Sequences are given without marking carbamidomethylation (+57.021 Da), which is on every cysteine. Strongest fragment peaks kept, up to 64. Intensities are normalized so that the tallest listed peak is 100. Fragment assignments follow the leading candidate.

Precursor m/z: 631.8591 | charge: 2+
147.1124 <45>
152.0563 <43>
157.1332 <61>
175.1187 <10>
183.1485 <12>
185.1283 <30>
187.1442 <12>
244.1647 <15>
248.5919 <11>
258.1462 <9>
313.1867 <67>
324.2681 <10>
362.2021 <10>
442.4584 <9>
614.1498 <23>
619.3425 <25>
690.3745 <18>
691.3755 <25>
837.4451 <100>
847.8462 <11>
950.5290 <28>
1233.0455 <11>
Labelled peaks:
147.1124 → y1
157.1332 → a2
185.1283 → b2
258.1462 → y2-NH3
313.1867 → b3
362.2021 → y3
619.3425 → y6
690.3745 → y7
837.4451 → y8
950.5290 → y9
Proposed sequence: ALQIFAGSLSQK
Posterior probability: 0.99
PTMs: none; Formula: C57H95N15O17; Calculated monoisotopic mass: 1261.7030 Da; Error: +0.5 ppm; Bond coverage: 7 of 11; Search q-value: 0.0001; Protein match: CID domain-containing protein (nrd-1, O01864); Position in protein: 251-262; Measured neutral mass: 1261.704 Da; Order taken from the database: A1-L2, G7-L9, S10-Q11

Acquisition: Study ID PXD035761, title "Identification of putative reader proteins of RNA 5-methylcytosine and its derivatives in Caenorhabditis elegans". The sample derives from Caenorhabditis elegans. The sample: material: whole worm lysate, RNA bait pulldown; time: gravid adult; medium: NGM plates with E. coli HB101. The peptides result from digestion with trypsin. Spectrometer: Q Exactive. The software merged each recognised isotope cluster into one peak at charge 1.